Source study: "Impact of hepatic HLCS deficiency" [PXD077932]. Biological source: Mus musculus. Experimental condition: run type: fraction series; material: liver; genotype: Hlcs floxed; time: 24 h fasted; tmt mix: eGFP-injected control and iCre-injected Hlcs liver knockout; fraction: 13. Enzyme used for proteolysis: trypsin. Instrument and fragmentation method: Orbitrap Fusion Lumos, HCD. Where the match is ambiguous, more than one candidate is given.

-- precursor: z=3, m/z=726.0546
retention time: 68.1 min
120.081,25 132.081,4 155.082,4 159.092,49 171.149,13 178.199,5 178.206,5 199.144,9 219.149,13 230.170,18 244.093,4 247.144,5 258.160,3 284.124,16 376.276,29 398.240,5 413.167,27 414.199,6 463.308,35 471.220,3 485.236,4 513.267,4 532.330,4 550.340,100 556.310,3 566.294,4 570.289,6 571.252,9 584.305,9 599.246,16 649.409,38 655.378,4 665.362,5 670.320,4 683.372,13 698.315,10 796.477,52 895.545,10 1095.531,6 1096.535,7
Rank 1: VVADGAGLPGEEWVFVSSK[TMT6plex]
Estimated probability: 0.99
PTMs: a TMT 6/10/11-plex tag on K19
Elemental formula: C97[13C]4H155N22[15N]O30
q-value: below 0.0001
Protein's organism: Mus musculus
Precursor neutral mass: 2175.142 Da
Order taken from the database: A3-A6, P9-E12
Interpreted peaks:
- 120.081: Imm-F
- 155.082: int PG
- 159.092: Imm-W
- 171.149: a2
- 199.144: b2
- 219.149: int VF-CO
- 230.170: whole tag
- 244.093: int ADG
- 247.144: int VF
- 284.124: int PGE
- 376.276: y1
- 413.167: int PGEE
- 463.308: y2
- 513.267: b6
- 532.330: y3-H2O
- 550.340: y3
- 570.289: b7
- 599.246: int PGEEW
- 649.409: y4
- 655.378: a8
- 665.362: b8-H2O
- 683.372: b8
- 698.315: int PGEEWV
- 796.477: y5
- 895.545: y6
- 1095.531: b12
- 1096.535: b12 isotope